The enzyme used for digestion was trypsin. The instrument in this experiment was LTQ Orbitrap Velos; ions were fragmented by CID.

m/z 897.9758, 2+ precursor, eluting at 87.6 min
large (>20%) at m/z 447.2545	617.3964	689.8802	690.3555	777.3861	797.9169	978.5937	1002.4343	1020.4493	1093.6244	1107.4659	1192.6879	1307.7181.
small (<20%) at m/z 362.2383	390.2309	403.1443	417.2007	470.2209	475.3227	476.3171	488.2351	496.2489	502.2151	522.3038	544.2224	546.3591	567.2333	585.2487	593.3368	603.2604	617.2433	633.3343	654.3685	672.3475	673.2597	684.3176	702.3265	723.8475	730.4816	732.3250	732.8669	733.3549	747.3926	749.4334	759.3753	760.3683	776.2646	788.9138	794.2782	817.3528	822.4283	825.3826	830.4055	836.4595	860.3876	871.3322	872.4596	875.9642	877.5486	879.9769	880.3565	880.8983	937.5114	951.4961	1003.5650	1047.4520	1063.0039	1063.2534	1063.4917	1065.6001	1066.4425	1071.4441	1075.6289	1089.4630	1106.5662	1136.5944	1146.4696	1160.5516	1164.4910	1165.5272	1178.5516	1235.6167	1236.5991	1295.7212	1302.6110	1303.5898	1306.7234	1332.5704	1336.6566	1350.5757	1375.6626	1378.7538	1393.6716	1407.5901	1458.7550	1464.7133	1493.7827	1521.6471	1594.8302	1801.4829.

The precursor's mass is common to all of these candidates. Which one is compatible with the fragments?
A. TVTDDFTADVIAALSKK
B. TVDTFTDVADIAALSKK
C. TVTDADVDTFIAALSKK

Option: C; peptide: TVTDADVDTFIAALSKK. Looking at matched b and y ions, we get 13 for A, 11 for B and 23 for C.

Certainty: firm, 99%
Peak identities: 797.9169 is y15++, 1093.6244 is y10, 1192.6879 is y11, 978.5937 is y9, 1307.7181 is y12, 617.3964 is y6, 689.8802 is y13++, 730.4816 is y7, 747.3926 is y14++, 603.2604 is b6, 546.3591 is y5, 817.3528 is b8, 877.5486 is y8, 788.9138 is y15-H2O++, 1378.7538 is y13, 684.3176 is b7-H2O, 1594.8302 is y15, 585.2487 is b6-H2O, 475.3227 is y4, 362.2383 is y3, 403.1443 is internal-TDAD, 470.2209 is b5-H2O, 1160.5516 is b11-H2O, 702.3265 is b7, 1493.7827 is y14, 488.2351 is b5, 1047.4520 is b10-H2O, 1178.5516 is b11, 1302.6110 is b13-H2O, 417.2007 is b4, 654.3685 is y12++